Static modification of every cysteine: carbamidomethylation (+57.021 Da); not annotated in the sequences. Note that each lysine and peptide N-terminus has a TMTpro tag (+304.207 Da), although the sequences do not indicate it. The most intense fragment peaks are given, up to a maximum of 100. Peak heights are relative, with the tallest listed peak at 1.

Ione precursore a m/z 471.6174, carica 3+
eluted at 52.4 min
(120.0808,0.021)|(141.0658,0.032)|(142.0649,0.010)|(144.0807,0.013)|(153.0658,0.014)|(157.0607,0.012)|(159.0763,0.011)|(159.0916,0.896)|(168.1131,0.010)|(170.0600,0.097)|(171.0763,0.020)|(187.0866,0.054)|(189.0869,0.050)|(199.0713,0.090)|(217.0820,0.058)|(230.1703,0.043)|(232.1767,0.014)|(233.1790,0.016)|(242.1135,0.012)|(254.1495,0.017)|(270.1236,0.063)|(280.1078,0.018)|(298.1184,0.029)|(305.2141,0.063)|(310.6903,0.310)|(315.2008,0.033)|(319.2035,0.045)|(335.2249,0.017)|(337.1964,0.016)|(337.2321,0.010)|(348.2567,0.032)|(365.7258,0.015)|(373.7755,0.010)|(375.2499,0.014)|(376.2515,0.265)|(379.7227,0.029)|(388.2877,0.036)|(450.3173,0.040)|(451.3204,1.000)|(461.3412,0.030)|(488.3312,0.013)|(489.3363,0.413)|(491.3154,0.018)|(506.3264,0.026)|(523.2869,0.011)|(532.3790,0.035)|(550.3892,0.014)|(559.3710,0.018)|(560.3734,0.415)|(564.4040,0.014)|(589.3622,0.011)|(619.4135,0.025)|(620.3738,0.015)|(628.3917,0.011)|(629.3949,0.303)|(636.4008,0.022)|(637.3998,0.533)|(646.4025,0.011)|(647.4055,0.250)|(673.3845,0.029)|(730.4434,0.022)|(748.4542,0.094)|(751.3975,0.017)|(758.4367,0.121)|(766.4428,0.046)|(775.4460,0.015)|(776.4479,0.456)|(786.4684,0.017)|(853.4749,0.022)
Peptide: ALASEWK, firm
PTMs: only the fixed ones; Molecular formula: C53[13C]14H107N11[15N]4O17; Calculated mass: 1411.8320 Da; Precursor mass error: -1.2 ppm; Share of listed intensity explained: 85%; From protein: Neural cell adhesion molecule 1 (Ncam1, P13595); Measured neutral mass: 1411.830 Da; Stretches of unproven order: none
Peak assignments:
141.0658  internal AS-H2O
159.0763  internal AS
159.0916  W immonium
189.0869  internal SE-CO
199.0713  internal SE-H2O
217.0820  internal SE
305.2141  whole tag
310.6903  y2-NH3^2+
319.2035  y2^2+
348.2567  a1
376.2515  b1
451.3204  y1
461.3412  a2
489.3363  b2
532.3790  a3
560.3734  b3
619.4135  a4
620.3738  y2-NH3
629.3949  b4-H2O
637.3998  y2
647.4055  b4
748.4542  a5
758.4367  b5-H2O
766.4428  y3
776.4479  b5
853.4749  y4

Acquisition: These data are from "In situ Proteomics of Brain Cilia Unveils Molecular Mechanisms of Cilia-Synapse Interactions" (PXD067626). Organism: Mus musculus. The sample: extract: streptavidin-enriched biotinylated proteins; fraction: fraction 8. Protein digestion was performed with trypsin. Peptides were fragmented with HCD.